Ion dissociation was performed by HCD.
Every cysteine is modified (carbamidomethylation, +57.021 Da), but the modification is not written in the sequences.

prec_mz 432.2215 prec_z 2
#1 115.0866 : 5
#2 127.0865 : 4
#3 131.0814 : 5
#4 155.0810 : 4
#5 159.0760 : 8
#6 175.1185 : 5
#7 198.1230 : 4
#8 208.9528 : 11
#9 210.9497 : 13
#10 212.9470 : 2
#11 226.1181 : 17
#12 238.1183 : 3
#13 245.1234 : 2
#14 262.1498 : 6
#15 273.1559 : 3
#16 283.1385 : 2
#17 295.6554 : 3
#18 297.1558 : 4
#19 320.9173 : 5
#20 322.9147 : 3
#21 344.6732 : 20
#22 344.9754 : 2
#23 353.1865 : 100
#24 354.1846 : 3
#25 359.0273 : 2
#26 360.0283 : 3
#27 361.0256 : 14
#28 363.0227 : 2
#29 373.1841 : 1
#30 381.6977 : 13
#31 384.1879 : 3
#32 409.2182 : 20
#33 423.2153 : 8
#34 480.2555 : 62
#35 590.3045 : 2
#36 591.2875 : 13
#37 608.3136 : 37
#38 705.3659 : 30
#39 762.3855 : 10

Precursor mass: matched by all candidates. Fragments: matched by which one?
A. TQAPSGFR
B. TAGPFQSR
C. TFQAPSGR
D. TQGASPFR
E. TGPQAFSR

E, namely TGPQAFSR. Ion matches (b and y): 3 for A, 4 for B, 3 for C, 3 for D and 11 for E.

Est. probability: 0.99
Peak identities: 175.1185 [y1 +R]; 262.1498 [y2 +S]; 409.2182 [y3 +F]; 480.2555 [y4 +A]; 608.3136 [y5 +Q]; 705.3659 [y6 +P]; 353.1865 [y6++]; 762.3855 [y7 +G]; 381.6977 [y7++]; 159.0760 [b2 +TG]; 384.1879 [b4 +PQ]; 245.1234 [y2-NH3]; 590.3045 [y5-H2O]; 591.2875 [y5-NH3]; 295.6554 [y5-H2O++]; 344.6732 [y6-NH3++]; 373.1841 [y7-NH3++]; 238.1183 [b3-H2O]; 131.0814 [a2]; 423.2153 [precursor-H2O++]; 127.0865 [GP-CO internal]; 155.0810 [GP internal]; 198.1230 [PQ-CO internal]; 226.1181 [PQ internal]; 283.1385 [GPQ internal]; 297.1558 [PQA internal]